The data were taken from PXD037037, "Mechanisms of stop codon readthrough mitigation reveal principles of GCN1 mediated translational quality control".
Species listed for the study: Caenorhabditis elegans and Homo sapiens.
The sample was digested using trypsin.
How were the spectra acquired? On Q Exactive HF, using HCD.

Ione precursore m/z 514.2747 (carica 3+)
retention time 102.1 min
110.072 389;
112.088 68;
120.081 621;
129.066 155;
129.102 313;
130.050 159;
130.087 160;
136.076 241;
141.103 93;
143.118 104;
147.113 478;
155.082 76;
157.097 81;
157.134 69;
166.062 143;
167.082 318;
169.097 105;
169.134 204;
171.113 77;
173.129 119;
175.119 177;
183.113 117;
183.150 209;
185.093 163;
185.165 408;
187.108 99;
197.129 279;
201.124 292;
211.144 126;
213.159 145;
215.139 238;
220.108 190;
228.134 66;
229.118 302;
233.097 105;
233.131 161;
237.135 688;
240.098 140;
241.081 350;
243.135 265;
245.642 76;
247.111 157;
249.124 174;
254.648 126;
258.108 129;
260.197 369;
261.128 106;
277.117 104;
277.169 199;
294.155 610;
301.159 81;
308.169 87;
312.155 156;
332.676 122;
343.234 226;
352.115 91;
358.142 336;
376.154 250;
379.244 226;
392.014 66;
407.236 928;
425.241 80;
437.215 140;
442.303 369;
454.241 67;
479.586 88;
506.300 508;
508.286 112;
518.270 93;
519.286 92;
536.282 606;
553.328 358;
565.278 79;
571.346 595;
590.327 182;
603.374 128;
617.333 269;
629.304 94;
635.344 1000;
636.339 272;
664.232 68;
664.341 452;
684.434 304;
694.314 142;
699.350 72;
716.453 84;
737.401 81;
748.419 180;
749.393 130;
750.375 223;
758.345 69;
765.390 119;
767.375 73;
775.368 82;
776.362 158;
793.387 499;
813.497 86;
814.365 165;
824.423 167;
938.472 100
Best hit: VHGLEQEIEVM(+15.99)LK (0.99)
Modifications: oxidation on M11
Share of listed intensity explained: 49%
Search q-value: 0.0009
Protein: Major sperm protein (vpr-1, O44782)
Position in protein: 191-203
Observed mass: 1539.802 Da
Order not fixed by the main ion series: V1-H2, V10-M11
Fragment annotation: 635.344 y5, 407.236 b4, 237.135 b2, 294.155 b3, 536.282 b5, 571.346 y5-CH4SO, 506.300 y4, 793.387 b7, 147.113 y1, 664.341 b6, 110.072 imm(H), 260.197 y2, 442.303 y4-CH4SO, 358.142 internal EVM(+15.99)-H2O, 129.102 y1-H2O, 684.434 y6-CH4SO, 617.333 y5-H2O, 376.154 internal EVM(+15.99), 379.244 a4, 343.234 y3-CH4SO, 748.419 y6, 130.087 y1-NH3, 776.362 b7-NH3, 437.215 internal HGLE, 332.676 b6 2+, 765.390 a7, 508.286 a5, 518.270 b5-H2O, 775.368 b7-H2O